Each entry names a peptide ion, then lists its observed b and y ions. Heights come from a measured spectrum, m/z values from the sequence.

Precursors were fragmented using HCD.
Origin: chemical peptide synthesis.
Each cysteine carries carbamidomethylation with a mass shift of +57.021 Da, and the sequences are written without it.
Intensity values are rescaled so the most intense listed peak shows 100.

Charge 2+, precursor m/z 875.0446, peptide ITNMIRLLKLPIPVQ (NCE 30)
(147.0764 56.01) y1
(215.1390 4.00) b2
(246.1448 9.00) y2
(329.1819 4.00) b3
(343.1976 100.00) y3
(553.3344 13.00) y5
(598.8810 4.00) b10^2
(647.4074 8.00) b11^2
(666.4185 5.00) y6
(703.9495 6.00) b12^2
(729.4076 4.00) b6
(802.0100 4.00) b14^2
(842.4917 4.00) b7
(955.5757 11.00) b8
(1083.6707 9.00) b9
(1196.7548 24.00) b10
(1293.8075 4.00) b11
(1406.8916 41.99) b12

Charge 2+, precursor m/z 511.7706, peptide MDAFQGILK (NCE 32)
(147.1128 18.01) y1
(247.0747 89.01) b2
(260.1969 23.00) y2
(318.1118 32.01) b3
(353.2183 2.00) y6^2
(373.2809 5.00) y3
(388.7369 1.00) y7^2
(430.3024 32.01) y4
(465.1802 2.00) b4
(558.3610 30.00) y5
(650.2603 1.00) b6
(705.4294 45.00) y6
(776.4665 87.01) y7
(891.4935 100.00) y8

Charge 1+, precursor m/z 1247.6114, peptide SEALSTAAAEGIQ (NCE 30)
(147.0764 42.99) y1
(217.0819 18.01) b2
(260.1605 17.00) y2
(288.1190 100.00) b3
(317.1819 17.00) y3
(401.2031 50.00) b4
(446.2245 22.00) y4
(488.2351 14.00) b5
(517.2617 15.00) y5
(589.2828 15.00) b6
(659.3359 11.00) y7
(660.3199 25.00) b7
(731.3570 37.99) b8
(802.3941 30.00) b9
(988.4582 27.00) b11

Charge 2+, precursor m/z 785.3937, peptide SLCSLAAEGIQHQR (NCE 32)
(175.1190 9.00) y1
(201.1234 18.99) b2
(303.1775 12.00) y2
(361.1540 30.00) b3
(440.2365 18.01) y3
(448.1860 11.00) b4
(469.7438 3.00) y8^2
(505.2623 5.00) y9^2
(561.2701 4.00) b5
(561.8044 4.00) y10^2
(568.2950 22.00) y4
(605.3204 6.00) y11^2
(632.3073 4.00) b6
(681.3791 8.00) y5
(685.3357 25.00) y12^2
(703.3444 2.00) b7
(738.4006 52.98) y6
(741.8777 2.00) y13^2
(867.4431 45.00) y7
(889.4084 1.00) b9
(938.4802 79.00) y8
(1009.5174 100.00) y9
(1122.6014 23.00) y10
(1209.6334 34.01) y11
(1267.6100 1.00) b12
(1369.6641 12.00) y12

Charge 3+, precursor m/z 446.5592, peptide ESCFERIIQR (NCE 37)
(175.1190 34.01) y1
(303.1775 21.00) y2
(343.2270 32.01) y5^2
(407.7483 49.00) y6^2
(416.2616 24.00) y3
(481.2825 100.00) y7^2
(529.3456 22.00) y4
(561.2979 40.99) y8^2
(604.8138 21.00) y9^2

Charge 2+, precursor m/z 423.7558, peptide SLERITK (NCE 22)
(147.1128 56.01) y1
(201.1234 34.01) b2
(248.1605 22.00) y2
(323.6978 6.00) y5^2
(330.1660 4.00) b3
(350.7030 6.00) b6^2
(380.2398 17.00) y6^2
(486.2671 12.00) b4
(517.3456 14.00) y4
(599.3511 24.00) b5
(646.3882 100.00) y5
(700.3988 66.02) b6

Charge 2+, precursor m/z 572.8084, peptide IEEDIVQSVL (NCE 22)
(132.1019 100.00) y1
(231.1703 25.00) y2
(243.1339 30.00) b2
(318.2024 32.50) y3
(446.2609 45.00) y4
(487.2035 30.00) b4
(545.3293 50.00) y5
(600.2875 62.50) b5
(699.3560 54.98) b6
(827.4146 45.00) b7
(914.4465 79.98) b8
(1013.5150 42.50) b9